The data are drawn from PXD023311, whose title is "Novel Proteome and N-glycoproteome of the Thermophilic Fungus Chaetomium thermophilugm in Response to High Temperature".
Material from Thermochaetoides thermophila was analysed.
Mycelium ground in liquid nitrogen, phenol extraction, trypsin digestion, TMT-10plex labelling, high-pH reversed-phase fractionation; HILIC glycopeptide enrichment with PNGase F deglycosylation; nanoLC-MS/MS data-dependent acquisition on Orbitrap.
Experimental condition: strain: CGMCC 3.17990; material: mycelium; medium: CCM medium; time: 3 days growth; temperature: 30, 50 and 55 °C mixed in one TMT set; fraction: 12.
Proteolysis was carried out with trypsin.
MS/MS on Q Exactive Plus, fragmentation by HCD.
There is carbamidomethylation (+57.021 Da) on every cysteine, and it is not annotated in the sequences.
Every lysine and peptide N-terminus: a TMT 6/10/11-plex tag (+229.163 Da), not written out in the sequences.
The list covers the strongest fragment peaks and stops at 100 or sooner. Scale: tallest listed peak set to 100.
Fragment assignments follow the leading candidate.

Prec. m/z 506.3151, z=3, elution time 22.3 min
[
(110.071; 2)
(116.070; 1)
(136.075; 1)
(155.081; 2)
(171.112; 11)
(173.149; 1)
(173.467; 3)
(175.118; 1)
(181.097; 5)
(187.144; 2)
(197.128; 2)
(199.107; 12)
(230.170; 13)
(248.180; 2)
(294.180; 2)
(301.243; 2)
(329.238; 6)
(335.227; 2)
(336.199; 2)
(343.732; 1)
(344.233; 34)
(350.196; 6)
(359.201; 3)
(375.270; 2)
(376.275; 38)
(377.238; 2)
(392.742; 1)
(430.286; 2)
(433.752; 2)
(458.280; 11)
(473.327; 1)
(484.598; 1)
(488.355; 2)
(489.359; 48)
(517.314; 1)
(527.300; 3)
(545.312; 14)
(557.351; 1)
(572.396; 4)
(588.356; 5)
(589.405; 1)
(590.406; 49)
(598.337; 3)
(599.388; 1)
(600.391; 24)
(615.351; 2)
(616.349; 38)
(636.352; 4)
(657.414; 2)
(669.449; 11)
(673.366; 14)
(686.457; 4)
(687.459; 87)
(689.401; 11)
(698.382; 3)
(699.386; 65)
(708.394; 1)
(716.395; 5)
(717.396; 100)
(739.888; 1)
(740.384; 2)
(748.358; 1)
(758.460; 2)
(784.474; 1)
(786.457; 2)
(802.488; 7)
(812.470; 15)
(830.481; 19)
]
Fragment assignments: 376.28 = y1+; 489.36 = y2+; 590.41 = y3+; 687.46 = y4+; 344.23 = y4++; 329.24 = b1+; 458.28 = b2+; 545.31 = b3+; 616.35 = b4+; 717.40 = b5+; 830.48 = b6+; 572.40 = y3-H2O+; 669.45 = y4-H2O+; 335.23 = y4-H2O++; 527.30 = b3-H2O+; 598.34 = b4-H2O+; 699.39 = b5-H2O+; 812.47 = b6-H2O+; 301.24 = a1+; 430.29 = a2+; 517.31 = a3+; 588.36 = a4+; 689.40 = a5+; 802.49 = a6+; 171.11 = int(PT-CO); 181.10 = int(PT-H2O); 199.11 = int(PT); 230.17 = cleaved tag
Proposed peptide: VESATIPTLK 99%
Molecular formula: C63[13C]8H123N13[15N]2O20; Calculated mass: 1515.9278 Da; Explained intensity: 85%; Bonds covered: 9 of 9; Measured neutral mass: 1515.923 Da